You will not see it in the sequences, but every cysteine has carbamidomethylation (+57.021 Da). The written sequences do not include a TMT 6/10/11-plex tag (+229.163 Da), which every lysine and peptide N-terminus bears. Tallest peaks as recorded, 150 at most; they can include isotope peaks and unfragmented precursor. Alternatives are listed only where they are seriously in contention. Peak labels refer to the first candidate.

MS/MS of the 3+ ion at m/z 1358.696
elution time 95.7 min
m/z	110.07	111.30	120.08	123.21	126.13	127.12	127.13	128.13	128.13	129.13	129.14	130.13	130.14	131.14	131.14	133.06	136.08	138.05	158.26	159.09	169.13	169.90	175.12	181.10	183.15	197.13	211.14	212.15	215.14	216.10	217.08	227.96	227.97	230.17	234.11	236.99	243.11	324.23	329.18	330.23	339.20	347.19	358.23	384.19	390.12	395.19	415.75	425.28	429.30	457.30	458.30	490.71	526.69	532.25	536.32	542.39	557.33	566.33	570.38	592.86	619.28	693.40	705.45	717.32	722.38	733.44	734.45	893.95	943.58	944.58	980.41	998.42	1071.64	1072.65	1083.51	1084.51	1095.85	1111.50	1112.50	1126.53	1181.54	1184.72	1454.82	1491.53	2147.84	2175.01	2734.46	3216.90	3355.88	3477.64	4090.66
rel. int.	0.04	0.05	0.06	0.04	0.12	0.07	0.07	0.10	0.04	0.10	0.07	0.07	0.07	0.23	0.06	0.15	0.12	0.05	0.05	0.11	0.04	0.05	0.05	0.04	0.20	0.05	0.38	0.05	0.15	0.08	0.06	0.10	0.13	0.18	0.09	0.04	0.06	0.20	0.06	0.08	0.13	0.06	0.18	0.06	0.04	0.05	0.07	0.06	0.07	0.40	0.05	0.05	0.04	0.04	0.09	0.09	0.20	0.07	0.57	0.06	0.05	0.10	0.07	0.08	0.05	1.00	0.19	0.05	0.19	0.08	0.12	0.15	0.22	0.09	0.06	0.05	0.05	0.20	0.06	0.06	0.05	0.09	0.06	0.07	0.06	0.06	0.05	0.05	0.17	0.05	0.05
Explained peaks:
y1	133.06
y2	234.11
y3	347.19
y5	557.33
b1	358.23
b2	457.30
b3	570.38
b4	733.44
b6	943.58
b7	1071.64
b8	1184.72
y2-H2O	216.10
y2-NH3	217.08
y3-H2O	329.18
b11-H2O	1454.82
a1	330.23
a2	429.30
a3	542.39
a4	705.45
internal PI-CO	183.15
internal LT-H2O	197.13
internal PI	211.14
internal LT	215.14
internal QN	243.11
internal LPL	324.23
internal PIQ	339.20
internal PPAE	395.19
internal PLLT	425.28
internal PPAEH	532.25
internal PIQLN	566.33
internal PPAEHS	619.28
imm H	110.07
imm Y	136.08
imm W	159.09
tag ion	230.17
reporter ion	126.13
reporter ion	127.12
reporter ion	127.13
reporter ion	128.13
reporter ion	128.13
reporter ion	129.13
reporter ion	129.14
reporter ion	130.13
reporter ion	130.14
reporter ion	131.14
reporter ion	131.14
internal PI M+1	212.15
b2 M+1	458.30
b4 M+1	734.45
b6 M+1	944.58
b7 M+1	1072.65
Suggested sequence: QVIYPIQLNSSIEWYQNTPPAEHSYSELPLLTN, probability 90%
Mods: only the fixed ones; Elemental formula: C184[13C]4H282N43[15N]O57; Calculated mass: 4073.0625 Da; Explained intensity: 72%; Cleavages seen: 11 of 32; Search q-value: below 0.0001; Observed mass: 4073.066 Da

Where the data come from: Sample source (organism): Drosophila melanogaster. The sample: material: embryos; time: 18-24 h after egg laying; extract: anti-HA immunoprecipitation; mixed conditions: BRWD3-HA IP and Oregon-R control IP, 3 replicates each. Protein digestion was performed with trypsin. The spectra come from Orbitrap Fusion, and fragmentation was by HCD.